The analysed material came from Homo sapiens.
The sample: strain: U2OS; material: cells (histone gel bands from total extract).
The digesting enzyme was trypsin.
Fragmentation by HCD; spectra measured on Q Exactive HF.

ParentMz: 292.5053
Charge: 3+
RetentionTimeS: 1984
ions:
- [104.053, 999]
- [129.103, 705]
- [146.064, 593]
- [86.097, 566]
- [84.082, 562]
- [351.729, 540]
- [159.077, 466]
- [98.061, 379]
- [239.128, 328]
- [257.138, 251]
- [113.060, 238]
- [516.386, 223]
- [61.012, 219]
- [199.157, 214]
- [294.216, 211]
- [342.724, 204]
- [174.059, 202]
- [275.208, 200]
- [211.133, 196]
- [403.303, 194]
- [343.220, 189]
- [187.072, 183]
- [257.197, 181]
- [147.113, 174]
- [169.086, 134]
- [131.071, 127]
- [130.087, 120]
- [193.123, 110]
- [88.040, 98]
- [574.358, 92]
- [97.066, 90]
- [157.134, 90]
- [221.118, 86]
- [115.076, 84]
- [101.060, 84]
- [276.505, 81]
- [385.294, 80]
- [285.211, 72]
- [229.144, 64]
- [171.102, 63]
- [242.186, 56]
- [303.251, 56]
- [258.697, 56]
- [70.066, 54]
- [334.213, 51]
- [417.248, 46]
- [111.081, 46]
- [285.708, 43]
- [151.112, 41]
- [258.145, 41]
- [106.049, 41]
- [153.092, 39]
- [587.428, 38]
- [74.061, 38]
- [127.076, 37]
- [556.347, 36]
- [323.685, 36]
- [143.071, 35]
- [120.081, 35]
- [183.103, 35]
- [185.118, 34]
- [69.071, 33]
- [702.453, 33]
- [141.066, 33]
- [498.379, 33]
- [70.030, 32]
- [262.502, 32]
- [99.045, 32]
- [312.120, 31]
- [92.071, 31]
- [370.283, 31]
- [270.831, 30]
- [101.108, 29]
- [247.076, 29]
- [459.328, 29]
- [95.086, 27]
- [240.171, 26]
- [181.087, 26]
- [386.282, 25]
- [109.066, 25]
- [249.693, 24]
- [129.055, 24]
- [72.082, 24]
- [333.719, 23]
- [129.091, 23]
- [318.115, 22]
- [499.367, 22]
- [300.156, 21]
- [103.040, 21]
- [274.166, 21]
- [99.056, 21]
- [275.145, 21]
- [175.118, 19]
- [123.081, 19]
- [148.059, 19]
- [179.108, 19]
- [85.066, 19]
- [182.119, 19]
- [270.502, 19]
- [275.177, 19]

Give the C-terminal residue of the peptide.
Lysine, K.

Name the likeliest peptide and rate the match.
* [Acetyl]-MDAIKKK (confident)

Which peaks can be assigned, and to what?
147.113 y1, 74.061 y1²⁺, 275.208 y2, 403.303 y3, 516.386 y4, 258.697 y4²⁺, 587.428 y5, 294.216 y5²⁺, 702.453 y6, 351.729 y6²⁺, 174.059 b1, 129.103 y1-H2O, 130.087 y1-NH3, 257.197 y2-H2O, 385.294 y3-H2O, 498.379 y4-H2O, 342.724 y6-H2O²⁺, 343.220 y6-NH3²⁺, 146.064 a1, 300.156 internal DAI, 370.283 internal IKK, 84.082 imm K-NH3, 86.097 imm L/I, 88.040 imm D, 101.108 imm K, 104.053 imm M

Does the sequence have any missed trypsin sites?
2 skipped, after K5 and K6.

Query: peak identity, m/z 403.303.
Assignment for m/z 403.303: y3, i.e. the last 3 residues (KKK), charge 1+.

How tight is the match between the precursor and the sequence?
Calculated m/z 292.5055 implies an error of -0.6 ppm.

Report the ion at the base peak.
What appears at m/z 104.053 is imm M, namely the immonium ion of methionine.